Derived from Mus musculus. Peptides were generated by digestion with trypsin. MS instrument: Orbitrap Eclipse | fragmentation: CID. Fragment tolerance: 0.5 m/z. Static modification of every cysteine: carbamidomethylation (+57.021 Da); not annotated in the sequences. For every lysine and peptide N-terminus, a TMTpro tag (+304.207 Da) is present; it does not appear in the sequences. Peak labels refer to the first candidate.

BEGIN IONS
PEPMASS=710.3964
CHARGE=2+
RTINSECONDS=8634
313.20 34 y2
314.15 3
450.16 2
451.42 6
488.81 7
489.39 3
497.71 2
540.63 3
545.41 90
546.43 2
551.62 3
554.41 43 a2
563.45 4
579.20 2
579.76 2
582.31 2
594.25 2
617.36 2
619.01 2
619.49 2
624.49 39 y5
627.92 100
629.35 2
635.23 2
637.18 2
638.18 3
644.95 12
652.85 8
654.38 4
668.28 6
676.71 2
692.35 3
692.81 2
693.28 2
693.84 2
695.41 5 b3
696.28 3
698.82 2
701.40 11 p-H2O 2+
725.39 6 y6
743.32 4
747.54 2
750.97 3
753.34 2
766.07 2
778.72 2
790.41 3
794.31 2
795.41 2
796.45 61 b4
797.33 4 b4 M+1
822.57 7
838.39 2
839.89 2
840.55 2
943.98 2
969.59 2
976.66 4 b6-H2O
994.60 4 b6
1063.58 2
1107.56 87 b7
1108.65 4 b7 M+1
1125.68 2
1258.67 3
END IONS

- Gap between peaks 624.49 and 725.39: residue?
  It works out to 100.90, which fits threonine (T) (residue mass 101.05).

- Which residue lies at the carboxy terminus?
  Phenylalanine, i.e. F.

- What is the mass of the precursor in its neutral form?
  1418.778 Da. Working: subtract the proton mass 1.00728 from the m/z, then multiply by 2.

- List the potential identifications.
    YNLTPTIFF - near certain

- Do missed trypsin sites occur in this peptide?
  None were missed.

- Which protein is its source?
  Sorbitol dehydrogenase (Sord, Q64442), residues 111 to 119.